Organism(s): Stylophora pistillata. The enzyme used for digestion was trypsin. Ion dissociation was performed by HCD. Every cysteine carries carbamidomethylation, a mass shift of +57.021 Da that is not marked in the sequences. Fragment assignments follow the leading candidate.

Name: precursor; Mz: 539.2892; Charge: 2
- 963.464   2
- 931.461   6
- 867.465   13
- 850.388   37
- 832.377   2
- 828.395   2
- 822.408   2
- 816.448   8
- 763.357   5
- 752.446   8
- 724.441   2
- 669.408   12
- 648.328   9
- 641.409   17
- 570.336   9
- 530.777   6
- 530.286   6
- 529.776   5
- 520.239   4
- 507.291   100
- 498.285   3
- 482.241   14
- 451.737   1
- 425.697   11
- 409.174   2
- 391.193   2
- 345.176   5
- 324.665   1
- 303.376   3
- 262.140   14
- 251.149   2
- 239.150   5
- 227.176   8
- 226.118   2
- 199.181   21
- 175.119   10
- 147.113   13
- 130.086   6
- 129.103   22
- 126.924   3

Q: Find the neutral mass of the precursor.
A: With 1.00728 as the proton mass, (m/z − 1.00728) × 2 = 1076.564 Da.

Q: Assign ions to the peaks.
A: 147.113 y1+, 262.140 y2+, 409.174 y3+, 822.408 y7+, 570.336 b5+, 669.408 b6+, 816.448 b7+, 931.461 b8+, 129.103 y1-H2O+, 130.086 y1-NH3+, 345.176 y3-CH4SO+, 239.150 b2-NH3+, 752.446 b7-CH4SO+, 867.465 b8-CH4SO+, 641.409 a6+, 507.291 parent-CH4SO++, 530.286 parent-H2O++, 530.777 parent-NH3++

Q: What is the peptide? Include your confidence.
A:
1. VRVTNVM[+15.9949]DK - firm

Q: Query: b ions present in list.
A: b5, b6, b7 and b8.

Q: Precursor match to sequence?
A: We calculate m/z 539.2897, so the error is -0.9 ppm.

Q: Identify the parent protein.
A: Dolichyl-diphosphooligosaccharide--protein glycosyltransferase subunit 2 (RPN2, A0A2B4SHX5), residues 290 to 298.